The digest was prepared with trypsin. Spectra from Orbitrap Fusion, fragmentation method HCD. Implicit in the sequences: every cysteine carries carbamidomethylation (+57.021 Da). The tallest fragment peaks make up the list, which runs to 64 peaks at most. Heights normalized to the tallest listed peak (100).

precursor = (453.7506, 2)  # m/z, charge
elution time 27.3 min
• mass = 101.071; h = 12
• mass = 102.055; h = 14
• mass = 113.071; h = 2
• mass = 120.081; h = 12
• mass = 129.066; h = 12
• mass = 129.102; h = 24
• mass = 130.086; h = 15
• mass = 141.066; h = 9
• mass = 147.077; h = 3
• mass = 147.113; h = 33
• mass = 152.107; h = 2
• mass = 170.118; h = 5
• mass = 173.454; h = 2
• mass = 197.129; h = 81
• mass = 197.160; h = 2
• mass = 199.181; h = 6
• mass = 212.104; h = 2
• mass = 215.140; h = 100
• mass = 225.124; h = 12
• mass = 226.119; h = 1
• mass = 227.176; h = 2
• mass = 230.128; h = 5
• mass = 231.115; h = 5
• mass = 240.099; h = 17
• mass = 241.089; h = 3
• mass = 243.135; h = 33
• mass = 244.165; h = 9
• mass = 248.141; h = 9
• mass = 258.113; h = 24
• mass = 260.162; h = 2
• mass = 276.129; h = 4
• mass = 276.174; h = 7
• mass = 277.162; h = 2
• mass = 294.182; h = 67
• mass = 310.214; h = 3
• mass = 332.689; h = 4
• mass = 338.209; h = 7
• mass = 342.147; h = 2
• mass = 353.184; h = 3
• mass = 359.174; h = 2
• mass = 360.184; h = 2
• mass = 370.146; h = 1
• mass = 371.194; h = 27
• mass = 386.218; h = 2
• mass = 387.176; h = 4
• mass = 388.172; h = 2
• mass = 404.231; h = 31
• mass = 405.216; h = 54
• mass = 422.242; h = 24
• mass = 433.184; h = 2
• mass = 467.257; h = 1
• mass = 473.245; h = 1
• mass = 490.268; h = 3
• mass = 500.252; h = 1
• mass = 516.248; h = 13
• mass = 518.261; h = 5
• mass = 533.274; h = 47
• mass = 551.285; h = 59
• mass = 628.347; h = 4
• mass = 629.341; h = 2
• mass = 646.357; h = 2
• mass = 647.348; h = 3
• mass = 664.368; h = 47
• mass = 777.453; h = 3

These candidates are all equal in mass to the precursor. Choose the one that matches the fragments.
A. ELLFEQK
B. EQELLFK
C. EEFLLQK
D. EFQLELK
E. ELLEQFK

ELLEQFK, option E. Matches (b and y ions) = 6 for A, 4 for B, 2 for C, 3 for D and 8 for E.

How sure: 99%
Matched peaks: 147.11 -> y1, 294.18 -> y2, 422.24 -> y3, 551.29 -> y4, 664.37 -> y5, 332.69 -> y5++, 777.45 -> y6, 243.14 -> b2, 129.10 -> y1-H2O, 130.09 -> y1-NH3, 276.17 -> y2-H2O, 404.23 -> y3-H2O, 405.22 -> y3-NH3, 533.27 -> y4-H2O, 646.36 -> y5-H2O, 647.35 -> y5-NH3, 225.12 -> b2-H2O, 338.21 -> b3-H2O, 467.26 -> b4-H2O, 102.06 -> a1, 215.14 -> a2, 199.18 -> LL-CO internal, 227.18 -> LL internal, 353.18 -> LEQ-H2O internal, 371.19 -> LEQ internal, 518.26 -> LEQF internal, 101.07 -> immonium Q, 120.08 -> immonium F